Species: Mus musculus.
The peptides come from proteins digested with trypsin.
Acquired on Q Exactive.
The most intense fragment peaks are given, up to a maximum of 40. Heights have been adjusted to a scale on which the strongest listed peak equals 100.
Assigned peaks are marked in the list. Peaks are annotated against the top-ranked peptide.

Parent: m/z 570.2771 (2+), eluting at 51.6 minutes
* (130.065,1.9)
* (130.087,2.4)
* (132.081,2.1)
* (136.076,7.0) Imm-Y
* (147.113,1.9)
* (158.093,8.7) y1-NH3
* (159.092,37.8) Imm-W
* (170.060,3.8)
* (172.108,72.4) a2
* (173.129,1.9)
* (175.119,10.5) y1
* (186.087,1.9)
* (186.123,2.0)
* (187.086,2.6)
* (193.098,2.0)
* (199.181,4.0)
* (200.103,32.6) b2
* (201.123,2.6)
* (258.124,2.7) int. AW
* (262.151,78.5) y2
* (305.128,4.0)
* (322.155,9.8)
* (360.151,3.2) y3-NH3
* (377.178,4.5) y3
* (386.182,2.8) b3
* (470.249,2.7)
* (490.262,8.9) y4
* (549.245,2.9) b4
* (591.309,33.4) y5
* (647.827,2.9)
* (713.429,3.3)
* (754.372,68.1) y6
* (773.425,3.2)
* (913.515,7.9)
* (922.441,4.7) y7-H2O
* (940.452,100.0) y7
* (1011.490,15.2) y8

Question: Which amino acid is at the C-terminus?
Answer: Arginine, i.e. R.

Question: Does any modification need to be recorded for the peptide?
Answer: Yes. Modification entry: carbamidomethylation on the N-terminus.

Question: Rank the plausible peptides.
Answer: [Carbamidomethyl]-AAWYTIDSR
Estimated confidence: highly likely, 85%
Could also be: something unlisted (less likely, 15%)

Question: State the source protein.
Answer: Titin (Ttn, A2ASS6), residues 32062 to 32070.

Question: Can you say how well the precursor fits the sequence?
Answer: -0.9 ppm, based on a calculated m/z of 570.2776.

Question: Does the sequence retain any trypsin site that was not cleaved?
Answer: No missed cleavages.